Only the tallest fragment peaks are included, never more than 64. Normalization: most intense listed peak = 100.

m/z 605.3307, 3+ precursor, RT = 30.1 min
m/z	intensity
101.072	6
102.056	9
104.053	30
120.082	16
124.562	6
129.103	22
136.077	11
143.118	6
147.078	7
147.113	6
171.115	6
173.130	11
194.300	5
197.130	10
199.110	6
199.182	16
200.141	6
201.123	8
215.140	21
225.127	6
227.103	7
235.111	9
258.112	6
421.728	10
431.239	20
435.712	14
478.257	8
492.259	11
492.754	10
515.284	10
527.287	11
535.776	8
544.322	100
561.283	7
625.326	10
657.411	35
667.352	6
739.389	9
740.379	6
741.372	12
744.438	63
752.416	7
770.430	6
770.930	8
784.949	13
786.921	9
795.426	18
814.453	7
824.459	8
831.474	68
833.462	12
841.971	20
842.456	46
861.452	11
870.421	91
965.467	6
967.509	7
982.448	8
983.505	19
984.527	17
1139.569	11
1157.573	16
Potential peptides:
#1 MNLRPEEISSIIRQQ (prob. 0.99)
Mods: none
Molecular formula: C76H132N24O25S
Calculated mass: 1812.9516 Da
Mass error: +10.3 ppm
Intensity explained: 64%
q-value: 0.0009
Cleavage: one end was not made by the enzyme
Assignments: y4 at 544.322, b7 at 870.421, y7 at 831.474, y6 at 744.438, y5 at 657.411, imm M at 104.053, y3 at 431.239, y14++ at 841.971, b8 at 983.505, b10 at 1157.573, b7++ at 435.712, y13++ at 784.949, b6 at 741.372, y14-NH3++ at 833.462, b10-H2O at 1139.569, internal IS-CO at 173.130, b8++ at 492.259, b4 at 515.284, imm E at 102.056, b13++ M+1 at 770.930, internal IS at 201.123, b9++ at 535.776, internal PE at 227.103, y7-NH3 at 814.453, y1 at 147.078, imm Q at 101.072, y2-NH3 at 258.112, b13++ at 770.430, internal PE-CO at 199.110

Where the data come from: Taxonomy: Desulfofundulus sp. TPOSR. Experimental condition: strain: TPOSR (DSM 110707); genome: GCF_011393055.1; material: cells; treatment: methanol (20 mM) as electron donor; time: mid-exponential phase. Proteolytic enzyme: trypsin. Precursors were fragmented using HCD; instrument: Orbitrap Exploris 480.